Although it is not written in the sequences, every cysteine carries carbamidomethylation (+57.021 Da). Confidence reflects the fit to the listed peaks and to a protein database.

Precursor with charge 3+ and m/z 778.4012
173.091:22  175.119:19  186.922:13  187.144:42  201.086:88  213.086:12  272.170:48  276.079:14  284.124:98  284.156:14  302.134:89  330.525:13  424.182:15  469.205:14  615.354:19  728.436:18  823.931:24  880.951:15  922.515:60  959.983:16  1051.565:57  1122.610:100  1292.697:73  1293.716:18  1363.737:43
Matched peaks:
175.12 y1
615.35 y5
728.44 y6
922.52 y8
1051.57 y9
1122.61 y10
1292.70 y12
1363.74 y13
823.93 y16^2
880.95 y18^2
959.98 y20^2
201.09 b2
302.13 b3
284.12 b3-H2O
173.09 a2
Ranking:
1) AETLSAGGPGEAGIAEGHLQQALR: 99%
Modifications: none
Monoisotopic mass: 2332.1771 Da
Bonds covered: 13 of 23
Source protein: LemA family protein (F6W70_05135, A0A4Y4B5M3)
Stretches of unproven order: A1-E2, S5-A6, P9-E11, G13-I14, G17-H18, Q20-L23

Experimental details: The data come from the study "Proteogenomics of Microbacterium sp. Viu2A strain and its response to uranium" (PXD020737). organism=Microbacterium sp. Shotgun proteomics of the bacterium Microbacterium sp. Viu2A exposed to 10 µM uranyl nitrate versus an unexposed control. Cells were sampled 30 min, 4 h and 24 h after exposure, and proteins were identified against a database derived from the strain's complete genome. Conditions of this sample: strain: Viu2A. Protein digestion was performed with trypsin. MS used: Q Exactive HF.